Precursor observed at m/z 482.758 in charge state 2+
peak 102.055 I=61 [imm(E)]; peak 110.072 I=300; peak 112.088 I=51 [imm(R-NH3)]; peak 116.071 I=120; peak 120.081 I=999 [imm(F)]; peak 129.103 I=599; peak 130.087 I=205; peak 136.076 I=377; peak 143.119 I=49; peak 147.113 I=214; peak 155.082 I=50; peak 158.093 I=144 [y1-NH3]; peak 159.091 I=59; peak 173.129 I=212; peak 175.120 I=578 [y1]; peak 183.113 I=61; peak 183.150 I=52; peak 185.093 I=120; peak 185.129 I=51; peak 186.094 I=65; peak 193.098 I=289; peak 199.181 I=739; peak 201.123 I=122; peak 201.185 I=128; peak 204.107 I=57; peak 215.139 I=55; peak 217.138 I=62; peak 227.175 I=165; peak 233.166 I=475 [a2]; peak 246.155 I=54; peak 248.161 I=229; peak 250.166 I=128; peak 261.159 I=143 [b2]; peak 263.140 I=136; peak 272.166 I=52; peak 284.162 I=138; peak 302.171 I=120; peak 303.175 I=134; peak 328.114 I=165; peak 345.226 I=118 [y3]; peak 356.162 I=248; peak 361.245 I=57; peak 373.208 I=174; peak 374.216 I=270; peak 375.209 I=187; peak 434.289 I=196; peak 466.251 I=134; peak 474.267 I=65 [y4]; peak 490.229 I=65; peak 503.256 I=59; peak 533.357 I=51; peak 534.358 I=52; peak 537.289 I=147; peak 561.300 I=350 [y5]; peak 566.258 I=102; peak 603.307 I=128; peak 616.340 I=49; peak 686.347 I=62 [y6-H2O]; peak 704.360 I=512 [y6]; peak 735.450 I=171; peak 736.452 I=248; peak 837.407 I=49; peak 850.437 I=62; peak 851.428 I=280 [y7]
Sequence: IFE[Methyl]SEIGR 0.90
Calculated monoisotopic mass: 963.5025 Da; Explained intensity: 33%; Bonds covered: 6 of 7; From protein: Eukaryotic translation initiation factor 3 subunit I (tif-34, Q7RXH4); Precursor neutral mass: 963.501 Da

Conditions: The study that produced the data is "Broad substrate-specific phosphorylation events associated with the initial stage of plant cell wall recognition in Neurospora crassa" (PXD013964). Organism of origin: Neurospora crassa. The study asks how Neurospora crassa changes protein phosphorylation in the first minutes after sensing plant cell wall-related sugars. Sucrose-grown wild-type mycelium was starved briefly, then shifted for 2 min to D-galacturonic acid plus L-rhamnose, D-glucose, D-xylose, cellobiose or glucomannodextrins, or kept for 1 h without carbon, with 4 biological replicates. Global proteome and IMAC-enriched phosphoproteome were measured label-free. Conditions of this sample: strain: FGSC 2489; genotype: wild type; medium: Vogel's salts, pre-grown on 2% sucrose; treatment: cellobiose; dose: 0.5%; time: 2 minute. Peptides were produced with trypsin as the protease. Instrument = Q Exactive.